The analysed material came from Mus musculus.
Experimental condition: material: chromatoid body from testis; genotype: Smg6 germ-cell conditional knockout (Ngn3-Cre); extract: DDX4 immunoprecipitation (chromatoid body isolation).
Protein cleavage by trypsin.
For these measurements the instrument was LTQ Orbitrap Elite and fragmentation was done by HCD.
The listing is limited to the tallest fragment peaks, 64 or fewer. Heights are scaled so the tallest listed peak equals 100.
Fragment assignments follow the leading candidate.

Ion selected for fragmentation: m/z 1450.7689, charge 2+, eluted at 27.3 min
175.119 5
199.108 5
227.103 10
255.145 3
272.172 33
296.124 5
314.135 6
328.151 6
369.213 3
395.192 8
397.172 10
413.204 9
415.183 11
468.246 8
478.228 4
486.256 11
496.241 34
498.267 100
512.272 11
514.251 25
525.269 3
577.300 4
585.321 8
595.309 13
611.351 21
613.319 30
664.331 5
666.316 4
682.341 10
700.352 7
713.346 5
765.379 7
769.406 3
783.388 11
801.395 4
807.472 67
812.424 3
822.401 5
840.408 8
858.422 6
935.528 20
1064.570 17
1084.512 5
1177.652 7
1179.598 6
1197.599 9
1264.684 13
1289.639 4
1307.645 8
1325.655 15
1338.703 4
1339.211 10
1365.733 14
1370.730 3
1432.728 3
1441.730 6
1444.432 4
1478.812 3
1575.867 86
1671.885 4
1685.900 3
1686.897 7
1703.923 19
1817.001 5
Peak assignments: 175.12 y1; 272.17 y2; 498.27 y4; 611.35 y5; 807.47 y7; 935.53 y8; 1064.57 y9; 1177.65 y10; 1264.68 y11; 1365.73 y12; 1478.81 y13; 1575.87 y14; 1703.92 y15; 1817.00 y16; 199.11 b2; 328.15 b3; 415.18 b4; 514.25 b5; 613.32 b6; 700.35 b7; 801.40 b8; 858.42 b9; 1084.51 b11; 1197.60 b12; 1325.66 b13; 255.15 y2-NH3; 1685.90 y15-H2O; 1686.90 y15-NH3; 397.17 b4-H2O; 496.24 b5-H2O; 595.31 b6-H2O; 682.34 b7-H2O; 783.39 b8-H2O; 840.41 b9-H2O; 1179.60 b12-H2O; 1307.65 b13-H2O; 486.26 a5; 585.32 a6; 227.10 internal PE; 296.12 internal PES-H2O; 314.14 internal PES; 413.20 internal PESV; 468.25 internal PELQ; 512.27 internal PESVV
Sequence: TPESVVSTGPELQPLTSIEQPVIPEPR (99%)
Mods: none | Elemental formula: C128H210N32O44 | Calculated monoisotopic mass: 2899.5179 Da | Precursor mass error: +1.9 ppm | Taxon: Mus musculus | Precursor neutral mass: 2899.523 Da | Residues the ladder does not order: T1-P2, P10-E11, P21-V22, P24-E25